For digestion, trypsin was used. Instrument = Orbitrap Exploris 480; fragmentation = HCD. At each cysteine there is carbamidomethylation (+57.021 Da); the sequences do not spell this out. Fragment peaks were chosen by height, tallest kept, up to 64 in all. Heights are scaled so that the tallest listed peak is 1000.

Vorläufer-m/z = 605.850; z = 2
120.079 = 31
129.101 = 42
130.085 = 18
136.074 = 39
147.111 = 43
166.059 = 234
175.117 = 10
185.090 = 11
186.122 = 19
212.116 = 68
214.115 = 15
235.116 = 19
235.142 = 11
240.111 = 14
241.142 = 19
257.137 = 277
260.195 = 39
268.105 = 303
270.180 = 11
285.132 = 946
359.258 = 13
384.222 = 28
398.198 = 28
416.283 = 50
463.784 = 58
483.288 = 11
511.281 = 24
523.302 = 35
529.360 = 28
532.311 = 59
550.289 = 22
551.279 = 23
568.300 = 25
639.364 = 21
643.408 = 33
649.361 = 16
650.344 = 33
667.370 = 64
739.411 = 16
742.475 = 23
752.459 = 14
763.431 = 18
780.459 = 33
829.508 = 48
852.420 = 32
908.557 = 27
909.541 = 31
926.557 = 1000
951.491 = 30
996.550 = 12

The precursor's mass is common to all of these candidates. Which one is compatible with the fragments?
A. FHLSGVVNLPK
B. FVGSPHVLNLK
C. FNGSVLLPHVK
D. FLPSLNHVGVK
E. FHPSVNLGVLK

Option E.

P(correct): 0.99
Assignments: 926.557: y_9; 285.132: b_2; 257.137: a_2; 532.311: y_10^2+; 463.784: y_9^2+; 416.283: y_4; 829.508: y_8; 147.111: y_1; 129.101: y_1-H2O; 260.195: y_2; 523.302: y_10-H2O^2+; 643.408: y_6; 852.420: b_8; 120.079: imm(F); 951.491: b_9; 529.360: y_5; 398.198: internal PSVN; 384.222: internal VNLG; 568.300: internal PSVNLG; 511.281: internal PSVNL; 742.475: y_7; 186.122: internal VN-CO; 235.116: internal HP; 130.085: y_1-NH3; 214.115: internal VN; 359.258: y_3; 185.090: internal PS; 270.180: internal LGV